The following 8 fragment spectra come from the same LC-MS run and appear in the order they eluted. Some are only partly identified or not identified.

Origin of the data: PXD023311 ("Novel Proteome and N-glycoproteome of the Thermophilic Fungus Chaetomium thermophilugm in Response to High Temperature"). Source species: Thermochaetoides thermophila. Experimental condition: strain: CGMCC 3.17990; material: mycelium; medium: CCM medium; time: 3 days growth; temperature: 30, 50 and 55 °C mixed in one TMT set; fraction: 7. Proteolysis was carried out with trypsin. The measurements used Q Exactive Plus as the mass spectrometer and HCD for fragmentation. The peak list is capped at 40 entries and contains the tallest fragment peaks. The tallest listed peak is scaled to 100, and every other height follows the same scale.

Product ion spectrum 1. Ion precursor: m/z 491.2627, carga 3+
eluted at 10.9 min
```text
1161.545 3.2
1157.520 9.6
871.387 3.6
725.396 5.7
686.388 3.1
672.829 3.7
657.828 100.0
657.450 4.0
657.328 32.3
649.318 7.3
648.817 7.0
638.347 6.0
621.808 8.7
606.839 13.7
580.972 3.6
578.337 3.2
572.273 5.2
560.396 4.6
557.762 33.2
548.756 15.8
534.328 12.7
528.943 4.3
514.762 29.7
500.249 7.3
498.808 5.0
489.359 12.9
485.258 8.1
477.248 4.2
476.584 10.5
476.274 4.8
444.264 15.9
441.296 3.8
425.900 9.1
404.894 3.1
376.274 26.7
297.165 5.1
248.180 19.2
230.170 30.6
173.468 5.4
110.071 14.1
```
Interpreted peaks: -
Proposed sequence: unassigned

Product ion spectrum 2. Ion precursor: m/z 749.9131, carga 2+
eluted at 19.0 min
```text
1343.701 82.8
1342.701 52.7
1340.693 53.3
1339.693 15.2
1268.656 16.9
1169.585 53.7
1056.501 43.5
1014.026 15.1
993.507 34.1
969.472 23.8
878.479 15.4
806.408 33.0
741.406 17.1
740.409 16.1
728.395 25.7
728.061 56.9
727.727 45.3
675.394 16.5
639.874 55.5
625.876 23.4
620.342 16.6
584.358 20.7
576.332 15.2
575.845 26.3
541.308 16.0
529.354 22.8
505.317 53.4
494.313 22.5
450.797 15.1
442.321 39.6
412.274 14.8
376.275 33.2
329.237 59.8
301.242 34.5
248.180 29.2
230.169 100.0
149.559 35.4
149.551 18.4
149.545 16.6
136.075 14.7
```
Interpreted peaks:
m/z 136.075: Y immonium
m/z 230.169: intact tag
m/z 301.242: a1
m/z 329.237: b1
m/z 376.275: y1
m/z 442.321: b2
m/z 505.317: y2
m/z 529.354: b3
m/z 620.342: y3
m/z 740.409: parent-H2O²⁺
m/z 806.408: y5
m/z 878.479: b6
m/z 969.472: y6
m/z 993.507: b7
m/z 1056.501: y7
m/z 1169.585: y8
Proposed sequence: [TMT6plex]-VLSYGEDEK[TMT6plex] isolated at M+1 (confidence 99%)

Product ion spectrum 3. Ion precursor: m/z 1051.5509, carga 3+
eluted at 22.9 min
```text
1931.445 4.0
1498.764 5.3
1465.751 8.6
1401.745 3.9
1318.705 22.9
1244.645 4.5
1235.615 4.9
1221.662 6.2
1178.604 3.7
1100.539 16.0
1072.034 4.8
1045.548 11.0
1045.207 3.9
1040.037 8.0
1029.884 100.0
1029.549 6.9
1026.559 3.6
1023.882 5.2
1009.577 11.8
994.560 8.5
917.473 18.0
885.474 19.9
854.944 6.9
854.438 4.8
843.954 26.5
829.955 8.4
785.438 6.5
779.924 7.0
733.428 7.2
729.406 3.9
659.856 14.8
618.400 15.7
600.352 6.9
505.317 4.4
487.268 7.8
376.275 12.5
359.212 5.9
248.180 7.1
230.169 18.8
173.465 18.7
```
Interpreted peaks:
m/z 230.169: intact tag
m/z 359.212: b1
m/z 376.275: y1
m/z 487.268: b2
m/z 505.317: y2
m/z 600.352: b3
m/z 618.400: y3
m/z 659.856: y9²⁺
m/z 729.406: b9²⁺
m/z 733.428: y4
m/z 779.924: b10²⁺
m/z 785.438: b5
m/z 843.954: b11²⁺
m/z 917.473: b12²⁺
m/z 994.560: y13-CH4SO²⁺
m/z 1009.577: y6
m/z 1026.559: y13²⁺
m/z 1029.884: parent-CH4SO³⁺
m/z 1045.207: parent-H2O³⁺
m/z 1045.548: parent-NH3³⁺
m/z 1072.034: b15²⁺
m/z 1100.539: b8
m/z 1221.662: y8
m/z 1318.705: y9
m/z 1401.745: y10-CH4SO
m/z 1465.751: y10
Proposed sequence: [TMT6plex]-EQLGQAEDK[TMT6plex]TQM[Oxidation]PPDYIDLEK[TMT6plex] isolated at M+1 (confidence 99%)

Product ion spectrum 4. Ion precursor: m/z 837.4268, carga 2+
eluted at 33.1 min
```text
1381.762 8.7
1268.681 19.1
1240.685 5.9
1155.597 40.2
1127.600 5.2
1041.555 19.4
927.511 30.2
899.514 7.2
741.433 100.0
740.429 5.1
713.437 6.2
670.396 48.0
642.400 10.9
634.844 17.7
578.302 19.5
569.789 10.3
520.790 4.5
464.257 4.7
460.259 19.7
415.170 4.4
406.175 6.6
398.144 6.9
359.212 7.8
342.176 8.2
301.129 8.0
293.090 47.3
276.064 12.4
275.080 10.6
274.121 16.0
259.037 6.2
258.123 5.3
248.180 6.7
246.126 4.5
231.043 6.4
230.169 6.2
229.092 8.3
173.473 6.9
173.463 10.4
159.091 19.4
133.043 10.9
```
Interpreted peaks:
m/z 133.043: C(cam) immonium
m/z 159.091: W immonium
m/z 229.092: int(NN)
m/z 230.169: intact tag
m/z 246.126: int(LC[Carbamidomethyl]-CO)
m/z 258.123: int(AW)
m/z 274.121: int(LC[Carbamidomethyl])
m/z 275.080: y2-H2O
m/z 276.064: y2-NH3
m/z 293.090: y2
m/z 301.129: int(WN)
m/z 342.176: int(NNL)
m/z 359.212: b1
m/z 406.175: y3
m/z 415.170: int(WNN)
m/z 460.259: b2
m/z 642.400: a4
m/z 670.396: b4
m/z 713.437: a5
m/z 741.433: b5
m/z 899.514: a6
m/z 927.511: b6
m/z 1041.555: b7
m/z 1127.600: a8
m/z 1155.597: b8
m/z 1240.685: a9
m/z 1268.681: b9
m/z 1381.762: b10
Proposed sequence: [TMT6plex]-ETPIAWNNLLC[Carbamidomethyl]N (confidence 99%)

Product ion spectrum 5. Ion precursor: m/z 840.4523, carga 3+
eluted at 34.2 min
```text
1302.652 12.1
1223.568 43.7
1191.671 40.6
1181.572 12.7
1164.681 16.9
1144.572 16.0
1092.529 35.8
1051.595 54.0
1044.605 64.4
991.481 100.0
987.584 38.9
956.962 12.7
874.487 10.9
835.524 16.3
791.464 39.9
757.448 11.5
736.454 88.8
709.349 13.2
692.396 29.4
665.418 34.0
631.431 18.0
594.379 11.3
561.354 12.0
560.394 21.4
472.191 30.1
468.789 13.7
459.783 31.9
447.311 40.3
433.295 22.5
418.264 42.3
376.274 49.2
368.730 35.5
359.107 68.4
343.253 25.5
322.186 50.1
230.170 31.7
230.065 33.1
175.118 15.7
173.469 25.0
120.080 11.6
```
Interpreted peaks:
m/z 120.080: F immonium
m/z 175.118: y1
m/z 230.170: intact tag
m/z 322.186: y2
m/z 343.253: b1
m/z 594.379: b4
m/z 665.418: b5
m/z 736.454: b6
m/z 835.524: b7
m/z 991.481: y9
m/z 1051.595: b9
m/z 1092.529: y10
m/z 1164.681: b10
Proposed sequence: [TMT6plex]-LPPGAAVTDLLM[Oxidation]TPSAEAVDFR isolated at M+3 (confidence 99%)

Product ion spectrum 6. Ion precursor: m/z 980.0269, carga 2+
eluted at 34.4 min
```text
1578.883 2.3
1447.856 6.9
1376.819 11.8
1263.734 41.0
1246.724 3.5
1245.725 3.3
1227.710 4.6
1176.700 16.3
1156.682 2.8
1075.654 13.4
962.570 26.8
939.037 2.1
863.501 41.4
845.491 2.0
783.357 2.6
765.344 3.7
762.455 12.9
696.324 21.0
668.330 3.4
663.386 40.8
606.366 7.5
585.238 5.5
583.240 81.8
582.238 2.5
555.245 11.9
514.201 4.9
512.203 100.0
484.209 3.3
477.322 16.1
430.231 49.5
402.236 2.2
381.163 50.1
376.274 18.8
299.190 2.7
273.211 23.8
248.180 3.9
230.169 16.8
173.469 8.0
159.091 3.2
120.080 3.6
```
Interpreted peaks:
m/z 230.169: intact tag
m/z 376.274: y1
m/z 381.163: b1
m/z 477.322: y2
m/z 484.209: a2
m/z 512.203: b2
m/z 555.245: a3
m/z 583.240: b3
m/z 606.366: y3
m/z 663.386: y4
m/z 668.330: a4
m/z 696.324: b4
m/z 762.455: y5
m/z 765.344: b5-H2O
m/z 783.357: b5
m/z 845.491: y6-H2O
m/z 863.501: y6
m/z 962.570: y7
m/z 1075.654: y8
m/z 1176.700: y9
m/z 1245.725: y10-H2O
m/z 1246.724: y10-H2O+i
m/z 1263.734: y10
m/z 1376.819: y11
m/z 1447.856: y12
m/z 1578.883: y13
Proposed sequence: [TMT6plex]-C[Trioxidation]MALSTLVTVGETK[TMT6plex] (confidence 90%)

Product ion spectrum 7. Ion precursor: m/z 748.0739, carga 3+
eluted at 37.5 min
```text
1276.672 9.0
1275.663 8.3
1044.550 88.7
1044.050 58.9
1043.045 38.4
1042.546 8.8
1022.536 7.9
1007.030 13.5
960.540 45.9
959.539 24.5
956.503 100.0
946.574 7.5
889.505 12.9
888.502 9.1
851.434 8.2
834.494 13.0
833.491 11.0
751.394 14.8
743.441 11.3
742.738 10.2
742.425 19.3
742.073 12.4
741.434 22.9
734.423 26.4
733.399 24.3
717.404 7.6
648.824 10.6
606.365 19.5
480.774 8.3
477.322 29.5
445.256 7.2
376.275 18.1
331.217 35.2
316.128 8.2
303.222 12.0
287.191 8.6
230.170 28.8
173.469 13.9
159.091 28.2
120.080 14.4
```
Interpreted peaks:
m/z 120.080: F immonium
m/z 159.091: W immonium
m/z 230.170: intact tag
m/z 303.222: a1
m/z 331.217: b1
m/z 376.275: y1
m/z 477.322: y2
m/z 606.365: y3
m/z 734.423: y4
m/z 741.434: b5
m/z 742.073: parent-H2O³⁺
m/z 751.394: y10²⁺
m/z 833.491: y5
m/z 851.434: y12²⁺
m/z 888.502: b6
m/z 946.574: y6
m/z 956.503: y14²⁺
m/z 959.539: b7
Proposed sequence: [TMT6plex]-TPLAEFAWELVQETK[TMT6plex] + a sodium ion in place of a proton (+21.982 Da) (site open) (confidence 90%)

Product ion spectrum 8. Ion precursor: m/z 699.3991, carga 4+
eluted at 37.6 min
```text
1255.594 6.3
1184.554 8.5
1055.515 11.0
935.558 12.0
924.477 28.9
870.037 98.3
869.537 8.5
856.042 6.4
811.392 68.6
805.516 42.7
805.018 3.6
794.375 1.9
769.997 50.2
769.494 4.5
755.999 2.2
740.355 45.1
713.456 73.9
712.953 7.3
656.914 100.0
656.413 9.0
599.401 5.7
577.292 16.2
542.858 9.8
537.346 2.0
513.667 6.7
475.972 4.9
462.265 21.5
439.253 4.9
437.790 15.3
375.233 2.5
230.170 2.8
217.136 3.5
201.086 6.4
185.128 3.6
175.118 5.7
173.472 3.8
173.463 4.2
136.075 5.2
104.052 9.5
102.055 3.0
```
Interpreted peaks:
m/z 102.055: E immonium
m/z 104.052: M immonium
m/z 136.075: Y immonium
m/z 175.118: y1
m/z 185.128: int(LA)
m/z 201.086: int(AE)
m/z 230.170: intact tag
m/z 375.233: y3
m/z 437.790: b4²⁺
m/z 439.253: int(PILD)
m/z 462.265: y4
m/z 542.858: b6²⁺
m/z 577.292: y5
m/z 599.401: b7²⁺
m/z 656.914: b8²⁺
m/z 713.456: b9²⁺
m/z 740.355: y6
m/z 769.997: b10²⁺
m/z 805.516: b11²⁺
m/z 811.392: y7
m/z 870.037: b12²⁺
m/z 924.477: y8
m/z 935.558: b13²⁺
m/z 1055.515: y9
m/z 1184.554: y10
m/z 1255.594: y11
Proposed sequence: [TMT6plex]-TVSK[TMT6plex]PILDILAEMIAYDSSLR isolated at M+1 (confidence 99%)